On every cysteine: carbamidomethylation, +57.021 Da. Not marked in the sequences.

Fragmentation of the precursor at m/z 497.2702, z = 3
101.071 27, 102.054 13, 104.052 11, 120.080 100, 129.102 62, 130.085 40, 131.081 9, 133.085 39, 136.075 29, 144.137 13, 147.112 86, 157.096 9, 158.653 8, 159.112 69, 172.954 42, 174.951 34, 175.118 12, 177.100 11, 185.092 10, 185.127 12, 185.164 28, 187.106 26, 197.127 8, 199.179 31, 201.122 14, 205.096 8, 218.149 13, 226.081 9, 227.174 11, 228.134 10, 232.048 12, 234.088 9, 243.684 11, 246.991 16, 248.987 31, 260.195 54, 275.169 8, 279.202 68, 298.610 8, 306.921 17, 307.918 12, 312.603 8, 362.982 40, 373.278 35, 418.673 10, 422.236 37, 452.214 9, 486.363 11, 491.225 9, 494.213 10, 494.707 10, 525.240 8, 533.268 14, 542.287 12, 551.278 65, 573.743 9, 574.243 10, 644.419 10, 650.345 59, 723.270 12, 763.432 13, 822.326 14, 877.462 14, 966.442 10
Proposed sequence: SVQNLANLVEFGAK
How sure: confident, 99%
Next best: n/a
Modifications: none
Elemental formula: C66H108N18O21
Theoretical neutral mass: 1488.7936 Da
Error: -3.3 ppm
Matched intensity: 46%
Protein: Ras GTPase-activating protein 1 (RASA1, P20936)
Position in protein: 936-949
Taxon: Homo sapiens
Precursor neutral mass: 1488.789 Da
Residues whose order the peaks leave open: S1-V2, Q3-L5
Annotated peaks:
immonium Q: 101.071
immonium E: 102.054
immonium F: 120.080
y1-H2O: 129.102
y1-NH3: 130.085
y1: 147.112
a2: 159.112
b2: 187.106
y2-NH3: 201.122
y2: 218.149
y3: 275.169
y4: 422.236
y5-H2O: 533.268
b5: 542.287
y5: 551.278
y6: 650.345
y7: 763.432
y8: 877.462

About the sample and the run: Species of origin: Homo sapiens. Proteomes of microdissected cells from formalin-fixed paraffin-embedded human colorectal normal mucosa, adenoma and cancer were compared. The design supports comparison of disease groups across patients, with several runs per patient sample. Recorded for this sample: material: colorectal tissue, microdissected cells (FFPE); clinical group: adenoma. Peptides were generated by digestion with trypsin. Fragmentation | HCD.